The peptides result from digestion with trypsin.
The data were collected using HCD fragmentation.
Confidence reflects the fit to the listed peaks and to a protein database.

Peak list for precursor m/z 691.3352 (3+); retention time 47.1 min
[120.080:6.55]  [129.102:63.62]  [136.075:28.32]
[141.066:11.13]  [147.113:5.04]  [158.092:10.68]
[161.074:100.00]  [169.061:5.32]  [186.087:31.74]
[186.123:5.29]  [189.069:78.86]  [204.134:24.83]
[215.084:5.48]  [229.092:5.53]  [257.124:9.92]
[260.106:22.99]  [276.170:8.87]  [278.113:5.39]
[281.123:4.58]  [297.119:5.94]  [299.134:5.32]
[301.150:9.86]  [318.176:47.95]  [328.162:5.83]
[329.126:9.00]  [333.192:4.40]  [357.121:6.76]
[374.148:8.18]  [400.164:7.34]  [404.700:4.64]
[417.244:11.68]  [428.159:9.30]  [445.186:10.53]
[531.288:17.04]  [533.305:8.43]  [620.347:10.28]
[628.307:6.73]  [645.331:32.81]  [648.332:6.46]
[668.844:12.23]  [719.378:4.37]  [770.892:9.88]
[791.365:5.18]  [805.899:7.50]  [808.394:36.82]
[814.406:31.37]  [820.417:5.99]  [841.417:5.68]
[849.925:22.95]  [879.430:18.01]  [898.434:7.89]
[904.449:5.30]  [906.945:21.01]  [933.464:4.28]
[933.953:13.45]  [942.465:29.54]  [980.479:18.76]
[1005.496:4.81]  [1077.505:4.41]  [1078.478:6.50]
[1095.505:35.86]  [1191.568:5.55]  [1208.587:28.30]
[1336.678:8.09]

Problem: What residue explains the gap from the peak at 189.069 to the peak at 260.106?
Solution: With a residue mass of 71.037, alanine (A) matches the gap of 71.037.

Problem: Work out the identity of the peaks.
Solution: [(161.074, "a2"), (189.069, "b2"), (129.102, "y1-H2O"), (318.176, "y3"), (808.394, "y7"), (1095.505, "y10"), (645.331, "y6"), (186.087, "internal AN"), (814.406, "y15²⁺"), (942.465, "y18²⁺"), (136.075, "imm(Y)"), (1208.587, "y11"), (204.134, "y2"), (260.106, "b3"), (849.925, "y16²⁺"), (906.945, "y17²⁺"), (980.479, "y9"), (879.430, "y8"), (531.288, "y5"), (933.953, "y18-NH3²⁺"), (668.844, "y12²⁺"), (417.244, "y4"), (158.092, "internal AN-CO"), (445.186, "b5"), (257.124, "internal ANA"), (770.892, "y14²⁺"), (301.150, "y3-NH3"), (428.159, "b5-NH3"), (276.170, "internal FK"), (374.148, "b4"), (1336.678, "y12"), (898.434, "y17-NH3²⁺"), (805.899, "y15-NH3²⁺"), (357.121, "b4-NH3"), (628.307, "y6-NH3"), (120.080, "imm(F)"), (1078.478, "y10-NH3"), (328.162, "internal NNV"), (841.417, "y16-NH3²⁺"), (1191.568, "y11-NH3"), (229.092, "internal NN"), (278.113, "internal YN"), (186.123, "y2-H2O"), (791.365, "y7-NH3"), (147.113, "y1"), (404.700, "y7²⁺"), (333.192, "internal GFK"), (933.464, "y18-H2O²⁺")]

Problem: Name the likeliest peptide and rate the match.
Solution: GMANASGFKIDTAYNNVNGK (confidence 99%)

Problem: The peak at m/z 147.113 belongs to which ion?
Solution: m/z 147.113 represents y1, namely the last residue (K), charge 1+.

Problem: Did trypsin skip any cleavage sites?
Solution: The sequence shows 1: after K9.

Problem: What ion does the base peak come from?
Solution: mz=161.074; ion=a2; description=the first 2 residues (GM), charge 1+, minus CO